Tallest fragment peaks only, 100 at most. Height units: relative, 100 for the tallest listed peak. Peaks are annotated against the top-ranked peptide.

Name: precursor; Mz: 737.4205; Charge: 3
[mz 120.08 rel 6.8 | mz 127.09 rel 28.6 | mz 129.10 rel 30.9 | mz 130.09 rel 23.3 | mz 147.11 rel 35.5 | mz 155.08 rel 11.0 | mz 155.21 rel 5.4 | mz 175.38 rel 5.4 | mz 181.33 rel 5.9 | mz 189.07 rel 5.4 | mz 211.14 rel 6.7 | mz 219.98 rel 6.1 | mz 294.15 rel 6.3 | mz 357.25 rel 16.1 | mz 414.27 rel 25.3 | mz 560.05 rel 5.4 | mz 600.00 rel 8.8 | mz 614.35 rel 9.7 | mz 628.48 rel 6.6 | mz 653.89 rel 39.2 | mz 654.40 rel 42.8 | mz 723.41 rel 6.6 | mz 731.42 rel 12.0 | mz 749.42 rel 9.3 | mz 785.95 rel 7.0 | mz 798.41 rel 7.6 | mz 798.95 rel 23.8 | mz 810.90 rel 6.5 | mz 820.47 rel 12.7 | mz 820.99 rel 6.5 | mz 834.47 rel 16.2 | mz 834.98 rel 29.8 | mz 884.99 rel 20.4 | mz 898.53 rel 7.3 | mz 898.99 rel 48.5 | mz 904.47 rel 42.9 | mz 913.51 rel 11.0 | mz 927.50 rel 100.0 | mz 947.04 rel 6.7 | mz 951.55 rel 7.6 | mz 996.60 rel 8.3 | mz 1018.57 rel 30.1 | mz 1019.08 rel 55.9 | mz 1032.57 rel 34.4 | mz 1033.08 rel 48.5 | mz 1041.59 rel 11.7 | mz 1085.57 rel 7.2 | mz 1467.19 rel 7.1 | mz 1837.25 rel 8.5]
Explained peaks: 120.08 (immonium F), 127.09 (a1), 129.10 (y1-H2O), 130.09 (y1-NH3), 147.11 (y1), 155.08 (b1), 211.14 (int PL), 357.25 (y3), 414.27 (y4), 614.35 (y6), 653.89 (y13++), 654.40 (y13++ isotope), 731.42 (precursor-H2O+++), 749.42 (b13++), 798.95 (b14++), 834.47 (b15++), 834.98 (b15++ isotope), 898.99 (b16++), 904.47 (b7), 927.50 (b17++), 996.60 (y10), 1032.57 (b19++), 1033.08 (b19++ isotope)
Proposed peptide: [+57.0215]-PFARFVEPGRVALVAEGPLK
Probability correct: 0.25
Next best: PFARFVE[+57.0215]PGRVALVAEGPLK [0.05]
The doubt is over which residue is modified.
Precursor neutral mass: 2209.240 Da

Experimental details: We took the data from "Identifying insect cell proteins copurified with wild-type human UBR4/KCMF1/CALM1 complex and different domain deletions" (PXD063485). The sample is from Trichoplusia ni. Sample details: strain: High Five cells; material: purified recombinant human UBR4/KCMF1/CALM1 complex with copurified insect proteins; extract: HisTrap affinity and size-exclusion purification. Digestion was done with trypsin. Fragmentation: HCD; instrument: Orbitrap Exploris 480.